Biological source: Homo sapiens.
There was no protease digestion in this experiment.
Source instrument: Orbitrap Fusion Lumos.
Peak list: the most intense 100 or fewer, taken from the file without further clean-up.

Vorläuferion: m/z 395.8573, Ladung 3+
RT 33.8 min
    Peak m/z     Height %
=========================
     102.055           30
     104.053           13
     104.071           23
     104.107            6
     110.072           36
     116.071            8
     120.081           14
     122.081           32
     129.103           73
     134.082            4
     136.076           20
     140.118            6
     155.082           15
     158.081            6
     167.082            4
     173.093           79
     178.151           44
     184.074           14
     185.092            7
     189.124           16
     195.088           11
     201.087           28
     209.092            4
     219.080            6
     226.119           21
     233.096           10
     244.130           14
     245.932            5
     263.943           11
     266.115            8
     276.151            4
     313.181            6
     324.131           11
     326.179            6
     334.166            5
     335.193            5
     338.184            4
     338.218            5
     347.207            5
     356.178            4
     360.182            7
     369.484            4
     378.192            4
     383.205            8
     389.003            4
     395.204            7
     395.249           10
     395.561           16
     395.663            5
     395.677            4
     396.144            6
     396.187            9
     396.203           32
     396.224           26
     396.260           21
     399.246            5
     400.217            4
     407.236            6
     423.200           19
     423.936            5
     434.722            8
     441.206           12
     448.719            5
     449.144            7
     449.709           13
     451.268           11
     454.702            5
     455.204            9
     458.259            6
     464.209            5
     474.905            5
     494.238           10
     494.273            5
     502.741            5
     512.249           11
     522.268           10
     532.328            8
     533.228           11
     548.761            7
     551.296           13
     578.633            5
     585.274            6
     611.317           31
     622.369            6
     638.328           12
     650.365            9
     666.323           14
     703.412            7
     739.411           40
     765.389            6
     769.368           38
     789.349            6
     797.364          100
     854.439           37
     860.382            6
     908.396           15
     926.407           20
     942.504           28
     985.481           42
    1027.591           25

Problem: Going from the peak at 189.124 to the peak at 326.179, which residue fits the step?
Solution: The gap comes to 137.055. The residue that fits is histidine (H), residue mass 137.059.

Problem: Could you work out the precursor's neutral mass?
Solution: A neutral mass of 1184.550 Da follows from (m/z − 1.00728) × 3.

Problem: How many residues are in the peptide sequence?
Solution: The peptide is 11 residues long.

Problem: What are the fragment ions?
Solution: [(102.06, "immonium E"), (104.05, "immonium M"), (110.07, "immonium H"), (173.09, "a2"), (189.12, "y2"), (201.09, "b2"), (324.13, "int. EGH"), (326.18, "y3"), (383.21, "y4"), (423.20, "int. VEGH"), (494.24, "y5-H2O"), (512.25, "y5"), (548.76, "b10++"), (611.32, "y6"), (739.41, "y7"), (854.44, "y8"), (860.38, "b8"), (985.48, "y9")]

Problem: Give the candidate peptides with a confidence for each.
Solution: {"AEMDKVEGHVA": "confident"}

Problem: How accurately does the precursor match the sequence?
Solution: The calculated m/z equals 395.8571; accordingly, the error equals +0.4 ppm.

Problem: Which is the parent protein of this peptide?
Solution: Multidrug resistance-associated protein 1 (ABCC1, P33527), residues 693 to 703.

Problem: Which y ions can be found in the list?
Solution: y2, y3, y4, y5, y6, y7, y8 and y9.

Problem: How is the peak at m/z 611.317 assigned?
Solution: m/z 611.317 is due to y6, that is, the last 6 residues (VEGHVA), charge 1+.